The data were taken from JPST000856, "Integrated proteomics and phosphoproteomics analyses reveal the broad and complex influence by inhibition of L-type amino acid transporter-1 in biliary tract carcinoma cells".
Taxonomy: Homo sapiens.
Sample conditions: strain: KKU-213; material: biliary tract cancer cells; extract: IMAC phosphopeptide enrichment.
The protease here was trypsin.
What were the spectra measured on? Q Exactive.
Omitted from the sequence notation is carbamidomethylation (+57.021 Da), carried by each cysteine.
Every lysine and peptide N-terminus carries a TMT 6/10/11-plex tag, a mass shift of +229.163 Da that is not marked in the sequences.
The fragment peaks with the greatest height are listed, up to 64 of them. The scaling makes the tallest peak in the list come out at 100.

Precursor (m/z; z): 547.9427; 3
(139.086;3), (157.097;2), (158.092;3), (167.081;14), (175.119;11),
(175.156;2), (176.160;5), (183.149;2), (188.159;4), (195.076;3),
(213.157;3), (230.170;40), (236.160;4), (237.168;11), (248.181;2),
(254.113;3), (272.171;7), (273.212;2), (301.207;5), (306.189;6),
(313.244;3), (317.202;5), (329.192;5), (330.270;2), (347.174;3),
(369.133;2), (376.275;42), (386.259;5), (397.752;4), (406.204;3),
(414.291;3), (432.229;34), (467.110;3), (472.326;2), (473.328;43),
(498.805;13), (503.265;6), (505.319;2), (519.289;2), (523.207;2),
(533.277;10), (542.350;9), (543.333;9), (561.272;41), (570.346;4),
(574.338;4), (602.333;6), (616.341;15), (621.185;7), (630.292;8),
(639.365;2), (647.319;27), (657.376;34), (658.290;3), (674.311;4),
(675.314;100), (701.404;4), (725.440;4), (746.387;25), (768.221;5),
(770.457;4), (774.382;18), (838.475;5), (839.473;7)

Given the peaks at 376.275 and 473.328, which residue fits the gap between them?
The step is 97.053; proline (P) has residue mass 97.053 and matches it.

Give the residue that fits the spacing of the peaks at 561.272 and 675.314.
Difference 114.042, in line with asparagine (N) (residue mass 114.043).

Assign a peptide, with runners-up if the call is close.
1. SDENVLDS[+79.9663]PK: 99%

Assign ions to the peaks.
376.275 (y1); 473.328 (y2); 237.168 (y2(2+)); 317.202 (b1); 432.229 (b2); 561.272 (b3); 675.314 (b4); 774.382 (b5); 542.350 (y3-H3PO4); 657.376 (y4-H3PO4); 329.192 (y4-H3PO4(2+)); 770.457 (y5-H3PO4); 658.290 (b4-NH3); 533.277 (a3); 647.319 (a4); 746.387 (a5); 230.170 (intact tag)

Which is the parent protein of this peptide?
Bridge-like lipid transfer protein family member 1 (BLTP1, Q2LD37), residues 1348 to 1357.

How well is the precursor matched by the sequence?
The calculated value is m/z 547.9428, and the resulting error is -0.1 ppm.